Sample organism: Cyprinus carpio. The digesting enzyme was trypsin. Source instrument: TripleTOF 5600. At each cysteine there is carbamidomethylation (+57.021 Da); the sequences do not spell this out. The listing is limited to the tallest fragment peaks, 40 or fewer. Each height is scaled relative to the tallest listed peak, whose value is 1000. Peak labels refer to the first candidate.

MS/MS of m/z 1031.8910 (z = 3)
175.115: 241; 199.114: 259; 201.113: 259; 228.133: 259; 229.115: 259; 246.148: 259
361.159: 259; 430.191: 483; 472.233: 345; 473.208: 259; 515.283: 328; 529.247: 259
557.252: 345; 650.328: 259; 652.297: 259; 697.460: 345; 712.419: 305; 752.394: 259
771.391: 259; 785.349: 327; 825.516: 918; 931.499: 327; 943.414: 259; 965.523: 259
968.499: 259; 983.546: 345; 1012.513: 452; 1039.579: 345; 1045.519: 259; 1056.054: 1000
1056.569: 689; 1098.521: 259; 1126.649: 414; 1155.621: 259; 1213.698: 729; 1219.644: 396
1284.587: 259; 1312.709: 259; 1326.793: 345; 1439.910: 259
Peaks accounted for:
y6+ 697.460
y7+ 825.516
y10+ 1126.649
y11+ 1213.698
y12+ 1326.793
y19++ 1056.054
y22++ 1219.644
b2+ 228.133
b4+ 430.191
b7+ 771.391
b9+ 983.546
b9-H2O+ 965.523
DL internal 229.115
Top hit: NLSDLIDLVPGLCEDLLSSVDQPLKIAR - 0.90
Modified residues: only the fixed ones; Chemical formula: C135H229N35O45S; Theoretical neutral mass: 3092.6428 Da; Backbone bonds with an ion: 10 of 27; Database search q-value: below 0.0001; Neutral mass: 3092.651 Da; Order not fixed by the main ion series: N1-L2, S3-D4, L8-V9, P10-L16, S19-D21, P23-R28